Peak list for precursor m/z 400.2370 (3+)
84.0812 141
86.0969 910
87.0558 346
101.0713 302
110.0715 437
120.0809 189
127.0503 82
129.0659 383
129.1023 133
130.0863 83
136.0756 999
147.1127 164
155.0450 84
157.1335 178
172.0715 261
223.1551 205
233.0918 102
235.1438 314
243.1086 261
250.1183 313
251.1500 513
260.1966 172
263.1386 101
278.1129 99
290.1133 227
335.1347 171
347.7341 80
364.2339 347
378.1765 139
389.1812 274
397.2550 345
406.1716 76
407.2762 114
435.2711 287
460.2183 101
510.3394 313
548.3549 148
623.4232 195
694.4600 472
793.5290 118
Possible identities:
* AGNYVAILHIK: 0.99
Formula: C56H91N15O14
Share of listed intensity explained: 85%
Bonds covered: 9 of 10
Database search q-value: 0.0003
Residues whose order the peaks leave open: A1-G2
Ion assignments:
m/z 147.1127: y1
m/z 260.1966: y2
m/z 397.2550: y3
m/z 510.3394: y4
m/z 623.4232: y5
m/z 694.4600: y6
m/z 347.7341: y6^2+
m/z 793.5290: y7
m/z 129.0659: b2
m/z 243.1086: b3
m/z 406.1716: b4
m/z 129.1023: y1-H2O
m/z 130.0863: y1-NH3
m/z 101.0713: a2
m/z 378.1765: a4
m/z 172.0715: int(GN)
m/z 223.1551: int(LH-CO)
m/z 235.1438: int(YV-CO)
m/z 250.1183: int(NY-CO)
m/z 251.1500: int(LH)
m/z 263.1386: int(YV)
m/z 278.1129: int(NY)
m/z 335.1347: int(GNY)
m/z 364.2339: int(ILH)
m/z 435.2711: int(AILH)
m/z 84.0812: imm(K-NH3)
m/z 86.0969: imm(L/I)
m/z 87.0558: imm(N)
m/z 110.0715: imm(H)
m/z 136.0756: imm(Y)

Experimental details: Cleaved with trypsin. For these measurements the instrument was Q Exactive and fragmentation was done by HCD.